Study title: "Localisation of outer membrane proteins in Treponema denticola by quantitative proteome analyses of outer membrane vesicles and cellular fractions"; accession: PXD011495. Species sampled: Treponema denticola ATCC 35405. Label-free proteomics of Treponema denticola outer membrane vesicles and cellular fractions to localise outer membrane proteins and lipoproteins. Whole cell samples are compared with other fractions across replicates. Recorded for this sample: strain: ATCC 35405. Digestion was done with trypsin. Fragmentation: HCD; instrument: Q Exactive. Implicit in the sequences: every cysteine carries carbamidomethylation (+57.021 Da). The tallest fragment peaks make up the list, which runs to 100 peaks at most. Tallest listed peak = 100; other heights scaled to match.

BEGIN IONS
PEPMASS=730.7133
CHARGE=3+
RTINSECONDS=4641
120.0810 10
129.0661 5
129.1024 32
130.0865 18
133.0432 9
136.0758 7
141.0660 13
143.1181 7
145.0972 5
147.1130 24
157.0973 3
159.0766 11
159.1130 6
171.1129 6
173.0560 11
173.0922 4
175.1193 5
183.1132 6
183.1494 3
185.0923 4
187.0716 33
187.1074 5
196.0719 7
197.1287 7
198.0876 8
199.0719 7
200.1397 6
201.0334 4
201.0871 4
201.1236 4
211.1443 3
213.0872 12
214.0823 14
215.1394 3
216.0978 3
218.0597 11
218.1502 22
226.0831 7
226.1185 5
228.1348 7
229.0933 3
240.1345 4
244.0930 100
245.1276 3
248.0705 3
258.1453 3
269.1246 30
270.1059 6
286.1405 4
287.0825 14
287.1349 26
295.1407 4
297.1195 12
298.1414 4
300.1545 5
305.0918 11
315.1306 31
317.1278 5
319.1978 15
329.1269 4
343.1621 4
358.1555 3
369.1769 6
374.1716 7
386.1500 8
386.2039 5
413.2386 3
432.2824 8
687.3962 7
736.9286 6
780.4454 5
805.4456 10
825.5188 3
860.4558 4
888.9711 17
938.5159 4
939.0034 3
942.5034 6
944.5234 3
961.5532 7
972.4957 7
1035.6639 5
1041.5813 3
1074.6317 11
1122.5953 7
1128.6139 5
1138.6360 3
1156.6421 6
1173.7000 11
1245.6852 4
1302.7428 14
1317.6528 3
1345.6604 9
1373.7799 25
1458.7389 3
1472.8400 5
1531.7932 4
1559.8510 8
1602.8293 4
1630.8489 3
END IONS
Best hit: ADGAVGCSVAEVLRPFELTAK [99%]
Mods: only the fixed ones | Molecular formula: C95H156N26O31S | Calculated mass: 2189.1151 Da | Matched intensity: 71% | Backbone bonds with an ion: 17 of 20 | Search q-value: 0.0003 | Measured neutral mass: 2189.118 Da | Residues the ladder does not order: A1-D2, P15-E17
Peaks accounted for: imm. F at 120.0810 | int GA at 129.0661 | y1-H2O at 129.1024 | y1-NH3 at 130.0865 | imm. C(cam) at 133.0432 | int AV-CO at 143.1181 | int TA-CO at 145.0972 | y1 at 147.1130 | int VG at 157.0973 | a2 at 159.0766 | int SV-CO at 159.1130 | int AV at 171.1129 | int DG at 173.0560 | int TA at 173.0922 | b2 at 187.0716 | int SV at 187.1074 | int LT-H2O at 197.1287 | y2-H2O at 200.1397 | int AE at 201.0871 | y2-NH3 at 201.1236 | int LT at 215.1394 | a3 at 216.0978 | int GC at 218.0597 | y2 at 218.1502 | b3-H2O at 226.0831 | int GAV at 228.1348 | int SVA-H2O at 240.1345 | b3 at 244.0930 | int PF at 245.1276 | int CS at 248.0705 | int SVA at 258.1453 | int GCS-H2O at 287.0825 | a4 at 287.1349 | b4-H2O at 297.1195 | int VAE at 300.1545 | int GCS at 305.0918 | b4 at 315.1306 | int VGC at 317.1278 | y3 at 319.1978 | int DGAV at 343.1621 | int PFE at 374.1716 | int AEVL at 413.2386 | y4 at 432.2824 | y12++ at 687.3962 | y13++ at 736.9286 | y14++ at 780.4454 | y7 at 805.4456 | y15++ at 860.4558 | y16++ at 888.9711 | y8-NH3 at 944.5234 | y8 at 961.5532 | y9 at 1074.6317 | y10 at 1173.7000 | y11 at 1302.7428 | y12 at 1373.7799 | y13 at 1472.8400